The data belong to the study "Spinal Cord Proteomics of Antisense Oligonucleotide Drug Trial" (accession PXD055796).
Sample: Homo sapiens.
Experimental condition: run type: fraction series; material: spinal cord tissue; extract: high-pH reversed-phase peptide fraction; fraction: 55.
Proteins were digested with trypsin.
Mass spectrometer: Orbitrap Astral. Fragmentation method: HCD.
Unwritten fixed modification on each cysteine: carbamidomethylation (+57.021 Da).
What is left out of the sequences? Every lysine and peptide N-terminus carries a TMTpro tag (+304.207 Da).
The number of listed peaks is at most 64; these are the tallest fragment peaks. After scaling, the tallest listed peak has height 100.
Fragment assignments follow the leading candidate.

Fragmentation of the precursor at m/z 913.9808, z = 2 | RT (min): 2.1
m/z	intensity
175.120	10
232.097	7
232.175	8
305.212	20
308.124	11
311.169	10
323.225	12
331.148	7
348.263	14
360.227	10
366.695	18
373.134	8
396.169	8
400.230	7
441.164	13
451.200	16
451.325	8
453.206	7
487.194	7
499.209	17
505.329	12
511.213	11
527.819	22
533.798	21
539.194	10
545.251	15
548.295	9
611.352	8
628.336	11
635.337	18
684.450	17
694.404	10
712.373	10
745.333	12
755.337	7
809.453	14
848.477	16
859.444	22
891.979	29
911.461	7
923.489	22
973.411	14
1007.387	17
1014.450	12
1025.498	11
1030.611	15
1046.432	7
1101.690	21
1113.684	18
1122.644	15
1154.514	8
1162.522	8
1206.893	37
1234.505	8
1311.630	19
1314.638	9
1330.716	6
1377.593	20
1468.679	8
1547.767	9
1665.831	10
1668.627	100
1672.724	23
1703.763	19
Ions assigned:
  451.325 y1
  694.404 y3
  923.489 y5
  1314.638 y8
  628.336 b3
  305.212 cleaved tag
Shortlist:
#1 HADYLNDDQK (confidence 0.90)
Modified residues: only the fixed ones
Formula: C67[13C]14H125N17[15N]4O26
Theoretical neutral mass: 1825.9456 Da
Mass error: +0.8 ppm
Order not fixed by the main ion series: H1-A2, Y4-L5, N6-D7, D8-Q9